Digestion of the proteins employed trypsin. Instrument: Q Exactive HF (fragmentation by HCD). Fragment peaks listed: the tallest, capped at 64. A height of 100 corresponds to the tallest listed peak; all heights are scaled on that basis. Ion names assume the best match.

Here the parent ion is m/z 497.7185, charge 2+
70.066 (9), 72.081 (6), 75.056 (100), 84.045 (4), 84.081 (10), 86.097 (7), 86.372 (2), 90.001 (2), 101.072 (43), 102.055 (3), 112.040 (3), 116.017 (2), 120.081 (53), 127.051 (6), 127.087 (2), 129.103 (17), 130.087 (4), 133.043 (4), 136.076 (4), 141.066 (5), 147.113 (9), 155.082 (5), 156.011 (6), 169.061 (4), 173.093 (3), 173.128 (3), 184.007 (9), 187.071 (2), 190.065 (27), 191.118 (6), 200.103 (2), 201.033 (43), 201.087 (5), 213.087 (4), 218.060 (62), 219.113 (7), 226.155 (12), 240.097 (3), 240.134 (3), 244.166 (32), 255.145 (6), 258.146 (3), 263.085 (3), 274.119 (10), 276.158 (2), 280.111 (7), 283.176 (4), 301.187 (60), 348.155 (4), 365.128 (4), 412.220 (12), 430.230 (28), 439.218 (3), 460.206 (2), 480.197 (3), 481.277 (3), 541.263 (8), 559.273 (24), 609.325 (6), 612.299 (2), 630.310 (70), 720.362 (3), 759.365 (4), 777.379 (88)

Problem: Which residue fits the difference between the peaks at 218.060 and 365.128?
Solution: The spacing comes out at 147.068. That corresponds to phenylalanine (F), residue mass 147.068.

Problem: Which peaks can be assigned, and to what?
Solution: 777.379 y7, 630.310 y6, 218.060 b2, 301.187 y3, 120.081 imm F, 244.166 y2, 430.230 y4, 190.065 a2, 559.273 y5, 129.103 y1-H2O, 412.220 y4-H2O, 226.155 y2-H2O, 84.081 imm K-NH3, 70.066 imm P, 147.113 y1, 541.263 y5-H2O, 219.113 int(FA), 191.118 int(FA-CO), 155.082 int(GP), 201.087 int(AE), 133.043 imm C(cam), 130.087 y1-NH3, 169.061 int(EG-H2O), 84.045 imm E-H2O, 365.128 b3, 283.176 y3-H2O, 759.365 y7-H2O, 348.155 int(FAE), 102.055 imm E, 173.093 int(AE-CO), 612.299 y6-H2O, 127.087 int(GP-CO), 460.206 y8-H2O(2+), 187.071 int(EG)

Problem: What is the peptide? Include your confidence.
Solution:
  GC[+57.0215]FAEEGPK (near certain)

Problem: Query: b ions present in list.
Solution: b2 and b3.

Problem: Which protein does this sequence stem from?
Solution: Albumin (ALB, A0A384C9B0, Ursus maritimus), residues 590 to 598 (shared; other genes: 1).

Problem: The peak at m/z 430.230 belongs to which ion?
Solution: The signal at m/z 430.230 corresponds to y4, namely the last 4 residues (EGPK), charge 1+.